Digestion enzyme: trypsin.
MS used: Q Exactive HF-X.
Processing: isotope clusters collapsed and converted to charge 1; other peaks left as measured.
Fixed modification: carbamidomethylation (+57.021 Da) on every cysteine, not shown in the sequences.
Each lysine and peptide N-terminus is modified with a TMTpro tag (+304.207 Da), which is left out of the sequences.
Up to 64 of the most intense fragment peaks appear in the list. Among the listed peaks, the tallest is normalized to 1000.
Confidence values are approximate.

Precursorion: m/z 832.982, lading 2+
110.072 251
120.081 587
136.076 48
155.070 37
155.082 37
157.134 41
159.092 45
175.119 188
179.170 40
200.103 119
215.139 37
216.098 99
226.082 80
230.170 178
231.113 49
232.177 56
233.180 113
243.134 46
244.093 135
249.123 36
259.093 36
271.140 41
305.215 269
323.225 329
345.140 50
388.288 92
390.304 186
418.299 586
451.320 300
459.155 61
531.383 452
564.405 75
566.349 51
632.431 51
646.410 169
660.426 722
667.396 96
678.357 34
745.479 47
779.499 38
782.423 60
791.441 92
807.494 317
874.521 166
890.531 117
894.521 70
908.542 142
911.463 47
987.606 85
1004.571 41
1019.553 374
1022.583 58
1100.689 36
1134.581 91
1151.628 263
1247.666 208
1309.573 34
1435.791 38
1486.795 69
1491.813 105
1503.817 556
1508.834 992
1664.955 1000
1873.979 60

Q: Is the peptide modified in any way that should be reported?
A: No, none.

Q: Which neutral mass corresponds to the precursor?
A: The expression (m/z − 1.00728) × 2 evaluates to 1663.949 Da.

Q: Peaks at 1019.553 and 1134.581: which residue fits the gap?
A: The difference is 115.028, which corresponds to aspartate (D), residue mass 115.027.

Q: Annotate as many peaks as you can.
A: 175.12: y1 | 678.36: y5 | 791.44: y6 | 1019.55: y8 | 1134.58: y9 | 1247.67: y10 | 418.30: b1 | 531.38: b2 | 646.41: b3 | 745.48: b4 | 874.52: b5 | 987.61: b6 | 1100.69: b7 | 390.30: a1 | 1664.96: prec | 120.08: imm. F | 305.22: tag ion

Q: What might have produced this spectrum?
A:
* ILDVEIIFNER, high, 99%

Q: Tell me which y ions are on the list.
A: y1, y5, y6, y8, y9 and y10.

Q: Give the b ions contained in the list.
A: b1, b2, b3, b4, b5, b6 and b7.